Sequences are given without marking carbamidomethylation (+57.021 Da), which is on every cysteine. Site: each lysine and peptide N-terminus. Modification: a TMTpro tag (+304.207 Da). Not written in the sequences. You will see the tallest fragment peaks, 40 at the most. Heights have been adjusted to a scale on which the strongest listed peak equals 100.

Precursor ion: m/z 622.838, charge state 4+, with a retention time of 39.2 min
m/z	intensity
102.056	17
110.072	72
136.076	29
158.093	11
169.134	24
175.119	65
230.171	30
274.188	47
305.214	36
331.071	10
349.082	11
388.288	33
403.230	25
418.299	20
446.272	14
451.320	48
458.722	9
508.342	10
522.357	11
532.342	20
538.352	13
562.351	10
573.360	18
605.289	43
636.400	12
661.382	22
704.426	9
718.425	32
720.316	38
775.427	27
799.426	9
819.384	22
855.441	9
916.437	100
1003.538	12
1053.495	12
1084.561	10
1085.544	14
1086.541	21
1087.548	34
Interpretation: LNENVEKHPVDSDEVR, 99%
Mods: only the fixed ones
Calculated monoisotopic mass: 2487.3215 Da
Share of listed intensity explained: 63%
Backbone bonds with an ion: 13 of 15
Neutral mass: 2487.323 Da
Order taken from the database: V5-E6, S12-D13
Fragment ions: imm. E at 102.056, imm. H at 110.072, y1-NH3 at 158.093, y1 at 175.119, y2 at 274.188, cleaved tag at 305.214, y3 at 403.230, b1 at 418.299, y8^2 at 458.722, b2 at 532.342, int. EK at 562.351, y5 at 605.289, b3 at 661.382, b7^2 at 718.425, y6 at 720.316, b4 at 775.427, y7 at 819.384, y8 at 916.437, b6 at 1003.538, y9 at 1053.495

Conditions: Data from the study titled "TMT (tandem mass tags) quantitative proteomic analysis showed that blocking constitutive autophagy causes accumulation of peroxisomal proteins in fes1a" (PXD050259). This sample is of Arabidopsis thaliana origin. Digestion enzyme: trypsin. Fragmentation: HCD; instrument: Q Exactive HF.